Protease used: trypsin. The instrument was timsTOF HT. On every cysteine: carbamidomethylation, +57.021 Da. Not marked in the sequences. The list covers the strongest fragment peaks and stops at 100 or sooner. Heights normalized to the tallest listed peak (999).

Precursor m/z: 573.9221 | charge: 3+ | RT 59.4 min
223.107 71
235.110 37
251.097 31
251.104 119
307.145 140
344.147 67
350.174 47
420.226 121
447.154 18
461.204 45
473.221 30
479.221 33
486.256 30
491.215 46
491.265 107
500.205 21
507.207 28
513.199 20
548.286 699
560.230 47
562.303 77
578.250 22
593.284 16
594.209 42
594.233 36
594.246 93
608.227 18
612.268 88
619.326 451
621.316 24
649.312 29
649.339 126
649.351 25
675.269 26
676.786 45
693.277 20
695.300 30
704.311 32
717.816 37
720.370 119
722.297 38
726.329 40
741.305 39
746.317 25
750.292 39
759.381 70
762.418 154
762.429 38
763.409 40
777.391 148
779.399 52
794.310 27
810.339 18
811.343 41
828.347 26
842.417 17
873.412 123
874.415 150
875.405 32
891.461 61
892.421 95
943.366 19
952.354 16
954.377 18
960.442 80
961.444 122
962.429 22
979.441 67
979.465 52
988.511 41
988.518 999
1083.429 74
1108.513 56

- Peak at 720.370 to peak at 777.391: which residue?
  They sit 57.021 apart, and that matches glycine (G) (residue mass 57.021).

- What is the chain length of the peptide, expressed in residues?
  It contains 16 residues.

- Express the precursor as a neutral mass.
  Neutral mass = 3 × (m/z − 1.00728) = 1718.744 Da.

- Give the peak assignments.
  307.145 [y2 +CK] | 420.226 [y3 +L] | 491.265 [y4 +A] | 548.286 [y5 +G] | 619.326 [y6 +A] | 720.370 [y7 +T] | 777.391 [y8 +G] | 892.421 [y9 +N[+0.9840]] | 979.441 [y10 +S] | 251.104 [b2 +SY] | 350.174 [b3 +V] | 479.221 [b4 +E] | 594.246 [b5 +D] | 741.305 [b6 +F] | 828.347 [b7 +S] | 943.366 [b8 +N[+0.9840]] | 759.381 [y8-18] | 874.415 [y9-18] | 875.405 [y9-17] | 961.444 [y10-18] | 962.429 [y10-17] | 1108.513 [y11-18] | 612.268 [y12-18^2+] | 676.786 [y13-18^2+] | 726.329 [y14-18^2+] | 461.204 [b4-18] | 810.339 [b7-18] | 1083.429 [b10-18] | 223.107 [a2] | 235.110 [internal FS] | 344.147 [internal VED] | 491.215 [internal VEDF] | 507.207 [internal YVED]

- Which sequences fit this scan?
    SYVEDFSN[+0.9840]GTAGALCK, probability 99%